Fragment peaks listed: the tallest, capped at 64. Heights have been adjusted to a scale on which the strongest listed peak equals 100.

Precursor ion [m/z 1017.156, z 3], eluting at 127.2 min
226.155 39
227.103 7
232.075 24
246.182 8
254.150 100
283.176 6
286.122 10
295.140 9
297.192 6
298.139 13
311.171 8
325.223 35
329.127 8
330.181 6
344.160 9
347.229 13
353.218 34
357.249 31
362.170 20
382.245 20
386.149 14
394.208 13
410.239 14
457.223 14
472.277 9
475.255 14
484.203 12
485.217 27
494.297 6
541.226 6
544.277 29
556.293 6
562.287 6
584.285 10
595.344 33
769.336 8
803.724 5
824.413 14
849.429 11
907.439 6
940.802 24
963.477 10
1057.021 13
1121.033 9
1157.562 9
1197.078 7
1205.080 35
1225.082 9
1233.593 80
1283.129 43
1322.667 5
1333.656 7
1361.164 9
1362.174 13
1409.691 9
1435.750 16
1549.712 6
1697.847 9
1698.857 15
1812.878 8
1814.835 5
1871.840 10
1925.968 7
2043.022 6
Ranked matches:
#1 C[+57.0215]APGVVGPAEADIDFDIIRNDNDTFTVK (0.99)
Molecular formula: C132H205N35O46S; Calculated mass: 3048.4499 Da; Explained intensity: 61%; Bonds covered: 17 of 27; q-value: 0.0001; Protein match: Filamin A (flna, A0A671TIY6); Location: 852-879; Species: Sparus aurata; Residues the ladder does not order: C1-A2, P8-A9, E10-D12, F15-D16, I18-D21, N22-D23, V27-K28
Assigned peaks: 254.150 int PGV, 1233.593 y22^2+, 1283.129 y23^2+, 1205.080 y21^2+, 353.218 int PGVV, 595.344 y5, 485.217 b5, 232.075 b2, 1435.750 y12, 1698.857 y14 isotope, 386.149 b4, 824.413 y7, 457.223 a5, 410.239 int PGVVG, 347.229 y3, 298.139 int PAE, 484.203 int PAEAD, 849.429 y14^2+, 584.285 b6, 963.477 y16^2+, 1409.691 y26^2+, 1225.082 y22-17^2+, 1121.033 y19^2+, 1697.847 y14, 1361.164 y25^2+, 1812.878 y15, 246.182 y2, 329.127 b3, 1925.968 y16, 556.293 a6, 494.297 y4, 1322.667 y11

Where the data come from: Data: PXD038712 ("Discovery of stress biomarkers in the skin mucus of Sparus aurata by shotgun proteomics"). The sample was taken from Sparus aurata. Gilthead seabream were exposed to mild and more intense levels of different stressors (overcrowding, repeated net-handling, hypoxia) in triplicate tanks, with four fish per tank sampled. Skin mucus proteomes were profiled by shotgun proteomics to find minimally invasive stress biomarkers and stress-related pathway changes. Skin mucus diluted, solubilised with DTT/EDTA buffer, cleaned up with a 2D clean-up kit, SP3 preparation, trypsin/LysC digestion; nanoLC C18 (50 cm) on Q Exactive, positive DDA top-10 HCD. Protease for the digest: trypsin. Analysis was carried out on Q Exactive.